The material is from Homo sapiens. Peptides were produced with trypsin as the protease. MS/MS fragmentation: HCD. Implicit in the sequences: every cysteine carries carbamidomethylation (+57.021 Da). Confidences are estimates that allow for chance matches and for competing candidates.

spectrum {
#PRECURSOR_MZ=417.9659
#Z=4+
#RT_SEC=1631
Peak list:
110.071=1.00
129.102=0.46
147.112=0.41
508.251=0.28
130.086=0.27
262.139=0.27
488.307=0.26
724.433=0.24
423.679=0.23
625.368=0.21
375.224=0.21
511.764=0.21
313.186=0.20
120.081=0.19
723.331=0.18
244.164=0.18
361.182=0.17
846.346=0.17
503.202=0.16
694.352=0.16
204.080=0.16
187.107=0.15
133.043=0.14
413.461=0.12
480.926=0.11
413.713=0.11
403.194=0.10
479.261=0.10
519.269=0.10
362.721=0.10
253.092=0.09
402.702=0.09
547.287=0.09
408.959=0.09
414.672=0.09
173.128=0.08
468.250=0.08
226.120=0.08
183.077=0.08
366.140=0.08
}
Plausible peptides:
  [+42.0106]-ADHHATNGVVHLIDK | 99%
Modifications: acetylation on the N-terminus
Molecular formula: C72H113N23O23
Matched intensity: 70%
Bond coverage: 11 of 14
Protein match: Transforming growth factor-beta-induced protein ig-h3 (TGFBI, Q15582)
Location: 220-234
Species: Homo sapiens
Peak labels:
immonium H: 110.071
y(1)-H2O: 129.102
y(1)-NH3: 130.086
y(1): 147.112
internal-DH: 253.092
y(2): 262.139
y(5) 2+: 313.186
y(6) 2+: 362.721
b(3): 366.140
y(3): 375.224
prec-H2O 4+: 413.461
prec-NH3 4+: 413.713
b(8)-H2O 2+: 414.672
b(8) 2+: 423.679
internal-HLID: 479.261
y(13) 3+: 480.926
y(4): 488.307
b(4): 503.202
b(14) 3+: 508.251
y(14) 3+: 519.269
y(5): 625.368
y(6): 724.433
b(8): 846.346